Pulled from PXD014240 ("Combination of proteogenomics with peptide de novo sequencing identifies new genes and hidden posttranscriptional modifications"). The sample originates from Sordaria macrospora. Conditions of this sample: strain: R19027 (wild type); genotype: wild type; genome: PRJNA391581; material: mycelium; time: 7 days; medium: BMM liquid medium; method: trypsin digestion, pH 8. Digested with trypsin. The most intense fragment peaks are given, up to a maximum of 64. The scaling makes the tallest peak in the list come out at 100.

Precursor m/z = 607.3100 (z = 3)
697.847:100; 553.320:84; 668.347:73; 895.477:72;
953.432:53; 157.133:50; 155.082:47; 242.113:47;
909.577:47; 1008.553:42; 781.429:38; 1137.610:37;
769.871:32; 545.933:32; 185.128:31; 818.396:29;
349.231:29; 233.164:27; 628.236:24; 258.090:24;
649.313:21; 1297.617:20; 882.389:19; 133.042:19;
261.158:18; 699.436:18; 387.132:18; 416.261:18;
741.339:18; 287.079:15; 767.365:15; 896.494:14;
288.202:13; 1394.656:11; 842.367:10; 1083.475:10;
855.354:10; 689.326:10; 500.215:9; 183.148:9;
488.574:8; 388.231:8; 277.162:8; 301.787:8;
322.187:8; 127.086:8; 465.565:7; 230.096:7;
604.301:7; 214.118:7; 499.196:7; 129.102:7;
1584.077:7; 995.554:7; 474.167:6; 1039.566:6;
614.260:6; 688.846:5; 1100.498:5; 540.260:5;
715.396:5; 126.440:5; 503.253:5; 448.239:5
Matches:
#1 LAPGSPC[Carbamidomethyl]ELNIDHQLR, 0.99
Mods: carbamidomethylation on C7
Formula: C77H126N24O25S
Precursor error: +1.9 ppm
Bond coverage: 12 of 15
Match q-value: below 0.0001
Cleavage: one end was not made by the enzyme
Residues whose order the peaks leave open: L1-A2, G4-S5, L15-R16
Ion assignments:
697.847:100 <y11++>; 553.320:84 <y4>; 668.347:73 <y5>; 895.477:72 <y7>;
953.432:53 <unassigned>; 157.133:50 <a2>; 155.082:47 <int. PG>; 242.113:47 <int. PGS>;
909.577:47 <unassigned>; 1008.553:42 <y8>; 781.429:38 <y6>; 1137.610:37 <y9>;
769.871:32 <y13++>; 545.933:32 <y14+++>; 185.128:31 <b2>; 818.396:29 <y14++>;
349.231:29 <unassigned>; 233.164:27 <unassigned>; 628.236:24 <int. PGSPC[Carbamidomethyl]E>; 258.090:24 <int. PC[Carbamidomethyl]>;
649.313:21 <y10++>; 1297.617:20 <y10>; 882.389:19 <unassigned>; 133.042:19 <C(cam) immonium>;
261.158:18 <unassigned>; 699.436:18 <unassigned>; 387.132:18 <int. PC[Carbamidomethyl]E>; 416.261:18 <y3>;
741.339:18 <unassigned>; 287.079:15 <unassigned>; 767.365:15 <unassigned>; 896.494:14 <unassigned>;
288.202:13 <y2>; 1394.656:11 <unassigned>; 842.367:10 <unassigned>; 1083.475:10 <unassigned>;
855.354:10 <unassigned>; 689.326:10 <y11-NH3++>; 500.215:9 <int. PC[Carbamidomethyl]EL>; 183.148:9 <unassigned>;
488.574:8 <unassigned>; 388.231:8 <unassigned>; 277.162:8 <y4++>; 301.787:8 <unassigned>;
322.187:8 <unassigned>; 127.086:8 <int. PG-CO>; 465.565:7 <unassigned>; 230.096:7 <int. PC[Carbamidomethyl]-CO>;
604.301:7 <unassigned>; 214.118:7 <unassigned>; 499.196:7 <int. PGSPC[Carbamidomethyl]>; 129.102:7 <unassigned>;
1584.077:7 <unassigned>; 995.554:7 <unassigned>; 474.167:6 <int. SPC[Carbamidomethyl]E>; 1039.566:6 <unassigned>;
614.260:6 <int. PC[Carbamidomethyl]ELN>; 688.846:5 <y11-H2O++>; 1100.498:5 <unassigned>; 540.260:5 <unassigned>;
715.396:5 <unassigned>; 126.440:5 <unassigned>; 503.253:5 <unassigned>; 448.239:5 <y7++>